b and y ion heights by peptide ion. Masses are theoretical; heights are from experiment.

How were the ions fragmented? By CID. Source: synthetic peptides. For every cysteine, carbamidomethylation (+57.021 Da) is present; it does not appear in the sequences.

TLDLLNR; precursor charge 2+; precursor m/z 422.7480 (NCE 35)
175.119 / 1 y_1
215.139 / 29 b_2
258.169 / 1 y_4^2
289.162 / 7 y_2
315.682 / 1 y_5^2
330.166 / 12 b_3
372.224 / 1 y_6^2
402.246 / 15 y_3
443.250 / 5 b_4
515.330 / 10 y_4
556.334 / 3 b_5
630.357 / 100 y_5
670.377 / 1 b_6
743.441 / 1 y_6

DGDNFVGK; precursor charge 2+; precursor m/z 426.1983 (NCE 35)
147.113 / 4 y_1
173.056 / 8 b_2
204.134 / 100 y_2
282.661 / 1 y_5^2
288.083 / 8 b_3
303.203 / 28 y_3
340.174 / 2 y_6^2
368.685 / 7 y_7^2
402.126 / 5 b_4
450.271 / 20 y_4
549.194 / 5 b_5
564.314 / 17 y_5
648.262 / 21 b_6
679.341 / 26 y_6
705.284 / 2 b_7
736.362 / 11 y_7

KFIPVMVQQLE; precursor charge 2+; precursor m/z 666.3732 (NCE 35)
261.145 / 6 y_2
276.171 / 2 b_2
293.192 / 1 b_5^2
389.203 / 52 y_3
389.255 / 52 b_3
408.246 / 1 b_7^2
472.275 / 1 b_8^2
486.307 / 1 b_4
517.262 / 29 y_4
536.305 / 19 b_9^2
585.376 / 25 b_5
592.847 / 44 b_10^2
616.330 / 11 y_5
716.416 / 13 b_6
747.371 / 19 y_6
815.485 / 58 b_7
846.439 / 1 y_7
943.492 / 100 y_8
943.543 / 100 b_8
1056.576 / 5 y_9
1071.602 / 15 b_9
1184.686 / 4 b_10
1203.644 / 1 y_10

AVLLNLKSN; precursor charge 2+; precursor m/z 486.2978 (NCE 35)
171.113 / 18 b_2
220.093 / 12 y_2
231.140 / 1 y_4^2
284.197 / 49 b_3
288.161 / 1 y_5^2
344.703 / 1 y_6^2
348.188 / 26 y_3
376.755 / 1 b_7^2
397.281 / 32 b_4
401.245 / 92 y_7^2
420.271 / 1 b_8^2
450.779 / 4 y_8^2
461.272 / 23 y_4
511.324 / 11 b_5
575.315 / 100 y_5
624.408 / 15 b_6
688.399 / 65 y_6
752.503 / 11 b_7
801.483 / 68 y_7
839.535 / 10 b_8
900.551 / 1 y_8

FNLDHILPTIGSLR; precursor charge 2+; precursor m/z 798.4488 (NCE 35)
262.119 / 2 b_2
288.203 / 1 y_2
372.224 / 1 y_7^2
375.203 / 2 b_3
375.235 / 2 y_3
427.232 / 1 b_7^2
432.257 / 6 y_4
485.308 / 1 y_9^2
490.230 / 4 b_4
526.282 / 1 b_9^2
545.341 / 4 y_5
553.838 / 13 y_10^2
611.335 / 6 b_11^2
611.351 / 6 y_11^2
627.289 / 21 b_5
646.388 / 2 y_6
667.893 / 15 y_12^2
711.393 / 2 b_13^2
724.915 / 6 y_13^2
740.373 / 52 b_6
743.441 / 100 y_7
853.457 / 46 b_7
856.525 / 95 y_8
950.509 / 1 b_8
969.609 / 39 y_9
1051.557 / 3 b_9
1106.668 / 17 y_10
1164.641 / 6 b_10
1221.663 / 9 b_11
1221.695 / 9 y_11
1308.695 / 1 b_12
1334.779 / 2 y_12
1421.779 / 2 b_13
1448.822 / 1 y_13

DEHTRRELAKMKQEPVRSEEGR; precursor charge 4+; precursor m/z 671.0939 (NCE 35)
191.572 / 1 b_3^2
232.140 / 36 y_2
242.095 / 1 b_4^2
245.077 / 1 b_2
245.124 / 1 y_6^3
265.800 / 1 b_6^3
278.147 / 1 y_7^3
310.498 / 1 y_8^3
320.146 / 1 b_5^2
346.509 / 2 b_8^3
353.512 / 2 y_9^3
361.183 / 12 y_3
367.183 / 3 y_6^2
370.188 / 1 b_9^3
382.136 / 3 b_3
396.199 / 2 y_10^3
398.196 / 5 b_6^2
412.886 / 2 b_10^3
416.717 / 1 y_7^2
456.566 / 5 b_11^3
462.718 / 16 b_7^2
465.244 / 100 y_8^2
482.577 / 4 y_12^3
483.183 / 4 b_4
490.226 / 6 y_4
499.265 / 9 b_12^3
519.260 / 5 b_8^2
525.275 / 7 y_13^3
529.765 / 4 y_9^2
541.951 / 6 b_13^3
548.954 / 4 y_14^3
577.258 / 12 y_5
586.649 / 8 y_15^3
593.794 / 9 y_10^2
617.316 / 8 b_15^3
618.826 / 11 b_10^2
629.663 / 9 y_16^3
639.284 / 19 b_5
650.339 / 12 b_16^3
657.842 / 23 y_11^2
681.697 / 11 y_17^3
684.346 / 4 b_11^2
702.373 / 8 b_17^3
723.362 / 28 y_12^2
731.383 / 4 b_18^3
733.359 / 3 y_6
748.394 / 12 b_12^2
767.413 / 9 y_19^3
774.397 / 37 b_19^3
787.409 / 19 y_13^2
795.386 / 8 b_6
812.423 / 21 b_13^2
817.412 / 50 b_20^3
822.928 / 10 y_14^2
832.427 / 4 y_7
836.419 / 21 b_21^3
876.944 / 63 b_14^2
879.470 / 32 y_15^2
924.428 / 1 b_7
925.471 / 2 b_15^2
929.480 / 3 y_8
943.991 / 7 y_16^2
1037.512 / 1 b_8
1053.055 / 1 b_17^2
1058.522 / 1 y_9
1096.571 / 1 b_18^2
1108.549 / 1 b_9
1150.616 / 1 y_19^2
1161.093 / 1 b_19^2
1186.581 / 1 y_10
1225.614 / 1 b_20^2
1236.644 / 1 b_10
1283.667 / 1 y_21^2
1314.676 / 1 y_11

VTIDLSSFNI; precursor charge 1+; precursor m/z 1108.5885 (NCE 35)
314.207 / 1 b_3
393.213 / 3 y_3
429.234 / 7 b_4
480.245 / 8 y_4
542.318 / 11 b_5
567.277 / 23 y_5
629.350 / 15 b_6
680.361 / 39 y_6
716.383 / 8 b_7
795.388 / 14 y_7
863.451 / 60 b_8
908.472 / 15 y_8
977.494 / 100 b_9
1009.520 / 1 y_9